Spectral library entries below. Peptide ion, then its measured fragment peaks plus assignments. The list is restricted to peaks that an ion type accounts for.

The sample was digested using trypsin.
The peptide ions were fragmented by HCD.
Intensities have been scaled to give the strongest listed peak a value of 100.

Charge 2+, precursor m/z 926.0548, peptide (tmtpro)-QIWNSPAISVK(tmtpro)
185.093 5 internal SP
305.215 35 whole tag
405.278 14 a1
433.274 100 b1
451.320 79 y1
518.363 15 a2
546.358 55 b2
550.389 23 y2
637.421 52 y3
704.444 7 a3
732.438 17 b3
750.506 14 y4
846.479 26 b4
905.520 6 a5
918.597 29 y6
919.598 34 y6 iso1
933.512 26 b5
1005.626 12 y7
1006.628 13 y7 iso1
1101.597 10 b7
1119.669 7 y8
1120.673 9 y8 iso1
1214.686 6 b8
1305.750 6 y9
ID confidence: almost certain, 99%

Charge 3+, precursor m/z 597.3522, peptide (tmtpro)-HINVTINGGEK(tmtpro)
102.056 2 Imm-E
110.072 14 Imm-H
172.072 4 internal NG
183.113 2 internal VT-H2O
186.124 5 internal NV-CO
201.124 2 internal VT
214.119 4 internal NV
221.641 11 b1++
228.135 6 internal IN
278.183 11 b2++
305.215 12 whole tag
326.199 3 b3-H2O++
335.204 100 b3++
384.738 21 b4++
414.279 12 a1
426.257 50 b5-H2O++
435.262 9 b5++
442.274 73 b1
451.320 31 y1
527.363 4 a2
555.358 24 b2
562.354 3 y2-H2O
580.363 8 y2
637.385 12 y3
641.407 2 a3
669.401 18 b3
694.406 24 y4
740.474 3 a4
768.470 6 b4
791.422 9 y5-NH3
808.449 21 y5
851.507 6 b5-H2O
869.517 3 b5
904.507 3 y6-NH3
921.534 5 y6
ID confidence: almost certain, 99%

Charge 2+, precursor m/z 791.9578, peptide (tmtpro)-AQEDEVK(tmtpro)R
112.087 6 Imm-R-NH3
175.119 55 y1
305.214 30 whole tag
348.257 15 a1
376.252 42 b1
418.270 18 y4++
475.784 6 y5++
504.310 17 b2
590.395 9 y2-NH3
607.421 11 y2
633.353 17 b3
704.900 9 b7++
706.490 33 y3
748.380 47 b4
782.951 17 precursor-H2O++
783.443 74 precursor-NH3++
817.522 7 y4-H2O
818.507 13 y4-NH3
835.532 100 y4
877.423 21 b5
933.534 9 y5-NH3
950.559 30 y5
976.490 19 b6
1079.602 15 y6
1189.655 7 y7-H2O
1190.635 12 y7-NH3
1207.662 23 y7
ID confidence: almost certain, 99%